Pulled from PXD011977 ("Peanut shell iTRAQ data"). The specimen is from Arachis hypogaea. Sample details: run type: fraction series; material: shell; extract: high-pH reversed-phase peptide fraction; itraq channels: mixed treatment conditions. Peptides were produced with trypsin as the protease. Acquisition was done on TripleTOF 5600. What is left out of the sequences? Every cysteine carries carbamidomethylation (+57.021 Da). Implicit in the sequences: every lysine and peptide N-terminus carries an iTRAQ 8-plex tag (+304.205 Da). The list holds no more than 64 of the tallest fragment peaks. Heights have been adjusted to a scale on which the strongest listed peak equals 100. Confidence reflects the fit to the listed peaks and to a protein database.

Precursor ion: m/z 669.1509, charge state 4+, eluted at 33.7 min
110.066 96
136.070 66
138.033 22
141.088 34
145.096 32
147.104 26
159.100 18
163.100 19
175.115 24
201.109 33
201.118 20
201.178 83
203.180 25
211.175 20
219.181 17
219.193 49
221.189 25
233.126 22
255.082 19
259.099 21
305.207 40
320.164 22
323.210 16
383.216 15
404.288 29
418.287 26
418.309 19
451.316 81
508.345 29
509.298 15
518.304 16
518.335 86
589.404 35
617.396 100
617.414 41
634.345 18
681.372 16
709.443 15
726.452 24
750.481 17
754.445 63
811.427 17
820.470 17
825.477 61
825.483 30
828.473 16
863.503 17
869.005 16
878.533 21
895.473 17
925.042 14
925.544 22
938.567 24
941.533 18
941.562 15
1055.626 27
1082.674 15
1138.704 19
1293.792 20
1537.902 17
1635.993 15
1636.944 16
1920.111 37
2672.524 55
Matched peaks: b1 (404.288), y1 (451.316), a3 (589.404), b3 (617.396), a4 (726.452), b4 (754.445), b5 (825.483), y13++ (925.042), y13++ isotope (925.544), b6 (938.567), y8 (1293.792), y11 (1636.944), y14 (1920.111)
Suggested sequence: VNVHALVVDELRPAEYLK
Conf.: very likely, 90%
Chemical formula: C108[13C]14H201N31[15N]2O33
Mass error: +10.1 ppm
Intensity explained: 26%
Bonds covered: 8 of 17
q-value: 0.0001
Neutral mass: 2672.574 Da